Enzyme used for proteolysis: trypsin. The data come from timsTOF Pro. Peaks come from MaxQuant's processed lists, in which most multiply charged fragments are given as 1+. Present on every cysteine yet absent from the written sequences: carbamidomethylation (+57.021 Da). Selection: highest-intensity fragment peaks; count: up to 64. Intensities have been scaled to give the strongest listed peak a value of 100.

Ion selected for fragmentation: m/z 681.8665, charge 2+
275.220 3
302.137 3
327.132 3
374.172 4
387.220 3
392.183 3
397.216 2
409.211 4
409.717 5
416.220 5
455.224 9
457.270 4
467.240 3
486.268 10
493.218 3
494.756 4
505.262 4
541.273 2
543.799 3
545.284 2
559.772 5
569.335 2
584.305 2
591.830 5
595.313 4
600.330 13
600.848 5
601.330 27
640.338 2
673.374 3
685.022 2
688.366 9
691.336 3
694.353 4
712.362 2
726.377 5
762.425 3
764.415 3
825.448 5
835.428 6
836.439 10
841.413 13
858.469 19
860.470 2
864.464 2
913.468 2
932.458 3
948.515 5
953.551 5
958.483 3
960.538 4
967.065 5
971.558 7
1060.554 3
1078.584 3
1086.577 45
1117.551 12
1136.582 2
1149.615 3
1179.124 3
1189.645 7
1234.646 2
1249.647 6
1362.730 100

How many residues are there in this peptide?
Length: 11 residues.

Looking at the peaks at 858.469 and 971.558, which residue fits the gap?
The gap comes to 113.089. The residue that fits is leucine or isoleucine (L/I), residue mass 113.084.

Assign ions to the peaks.
y5 = 601.330; y7 +TR = 858.469; y8 +I = 971.558; y9 +D = 1086.577; y9++ = 543.799; y10++ +I = 600.330; b3 +YID = 392.183; b4 +I = 505.262; b6 +TR = 762.425; b8++ +PE = 494.756; b9 +E = 1117.551; y8-H2O = 953.551; y10-NH3++ = 591.830; b3-H2O = 374.172; parent = 1362.730; int DITR = 486.268

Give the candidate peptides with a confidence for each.
YIDITRPEEVK
ID confidence: 0.99

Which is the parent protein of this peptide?
Reticulon-1 (RTN1, Q16799), residues 196 to 206.

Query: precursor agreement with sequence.
Using the theoretical m/z of 681.8668, one obtains an error of -0.5 ppm.

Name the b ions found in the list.
b3, b4, b6, b8 and b9.